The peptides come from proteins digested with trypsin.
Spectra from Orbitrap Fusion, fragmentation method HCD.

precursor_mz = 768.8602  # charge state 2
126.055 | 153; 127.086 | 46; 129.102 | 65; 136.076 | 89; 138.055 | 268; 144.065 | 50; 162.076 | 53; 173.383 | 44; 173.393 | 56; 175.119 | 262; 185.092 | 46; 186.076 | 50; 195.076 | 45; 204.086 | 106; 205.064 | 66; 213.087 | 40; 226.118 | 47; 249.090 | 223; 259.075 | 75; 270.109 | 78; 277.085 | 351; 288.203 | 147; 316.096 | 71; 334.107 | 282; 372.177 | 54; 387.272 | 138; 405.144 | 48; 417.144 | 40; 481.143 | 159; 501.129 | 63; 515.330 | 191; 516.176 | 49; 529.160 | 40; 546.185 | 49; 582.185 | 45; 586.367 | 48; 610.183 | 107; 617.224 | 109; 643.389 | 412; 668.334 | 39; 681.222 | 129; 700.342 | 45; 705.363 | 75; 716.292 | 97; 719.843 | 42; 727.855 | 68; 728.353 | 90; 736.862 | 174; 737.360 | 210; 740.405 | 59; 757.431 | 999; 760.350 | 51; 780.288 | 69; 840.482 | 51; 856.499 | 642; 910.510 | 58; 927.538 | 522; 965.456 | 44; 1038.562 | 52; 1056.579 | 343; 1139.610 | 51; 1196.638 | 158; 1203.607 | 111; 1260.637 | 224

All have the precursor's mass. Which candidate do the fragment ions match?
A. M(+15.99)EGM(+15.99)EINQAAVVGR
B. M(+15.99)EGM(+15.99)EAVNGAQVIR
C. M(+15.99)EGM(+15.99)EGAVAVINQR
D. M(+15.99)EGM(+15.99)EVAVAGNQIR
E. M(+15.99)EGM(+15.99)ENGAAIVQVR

B, peptide M(+15.99)EGM(+15.99)EAVNGAQVIR. Matching the b and y ions to the spectrum gives 9 for A, 18 for B, 9 for C, 12 for D and 9 for E.

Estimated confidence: 99%
Matched peaks:
175.119 y1+
205.064 int(GM(+15.99))
213.087 b2-CH4SO+
249.090 a2+
259.075 b2-H2O+
270.109 b3-CH4SO+
277.085 b2+
288.203 y2+
316.096 b3-H2O+
334.107 b3+
387.272 y3+
405.144 int(GM(+15.99)EA)
417.144 b4-CH4SO+
481.143 b4+
515.330 y4+
546.185 b5-CH4SO+
582.185 a5+
586.367 y5+
610.183 b5+
617.224 b6-CH4SO+
643.389 y6+
681.222 b6+
716.292 b7-CH4SO+
736.862 precursor-CH4SO++
737.360 precursor-CH4SO++ 13C
740.405 y7-NH3+
757.431 y7+
760.350 precursor-NH3++
780.288 b7+
856.499 y8+
910.510 y9-NH3+
927.538 y9+
1038.562 y10-H2O+
1056.579 y10+
1139.610 y11-CH4SO+
1196.638 y12-CH4SO+
1203.607 y11+
1260.637 y12+